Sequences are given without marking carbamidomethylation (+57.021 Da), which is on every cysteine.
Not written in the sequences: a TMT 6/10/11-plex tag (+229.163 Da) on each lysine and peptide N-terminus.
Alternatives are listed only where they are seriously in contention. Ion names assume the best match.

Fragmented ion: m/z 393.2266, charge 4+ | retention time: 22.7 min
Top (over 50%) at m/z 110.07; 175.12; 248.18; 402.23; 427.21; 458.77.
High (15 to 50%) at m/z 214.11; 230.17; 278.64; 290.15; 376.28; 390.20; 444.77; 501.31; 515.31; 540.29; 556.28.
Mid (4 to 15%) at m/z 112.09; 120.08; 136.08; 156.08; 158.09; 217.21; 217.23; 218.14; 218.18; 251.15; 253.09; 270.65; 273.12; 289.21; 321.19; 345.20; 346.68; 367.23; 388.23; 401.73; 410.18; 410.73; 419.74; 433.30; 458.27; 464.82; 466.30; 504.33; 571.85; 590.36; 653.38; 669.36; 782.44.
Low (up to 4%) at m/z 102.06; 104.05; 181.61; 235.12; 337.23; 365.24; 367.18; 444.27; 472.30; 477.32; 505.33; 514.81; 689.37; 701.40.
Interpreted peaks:
  376.28 y1
  433.30 y2
  504.33 y3
  419.74 b6^2+
  410.73 b6-H2O^2+
  102.06 Imm-E
  104.05 Imm-M
  110.07 Imm-H
  230.17 cleaved tag
Best candidate: IHEATGMPAGK [85%]; or anything else [15%]
Modified residues: only the fixed ones; Monoisotopic mass: 1568.8750 Da; Bond coverage: 4 of 10; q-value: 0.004; Protein: Splicing factor 3A subunit 1 (Sf3a1, D3ZQM0); Location: 742-752; Measured neutral mass: 1568.877 Da; Order not shown by the fragments: I1-G6, M7-P8

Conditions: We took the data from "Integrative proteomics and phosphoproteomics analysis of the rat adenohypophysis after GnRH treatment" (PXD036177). The biological source of the sample is Rattus norvegicus. Experimental condition: material: adenohypophysis; multiplexed conditions: negative control and GnRH (gonadorelin) treated. The proteins had been digested by trypsin. Acquisition: HCD on Q Exactive HF.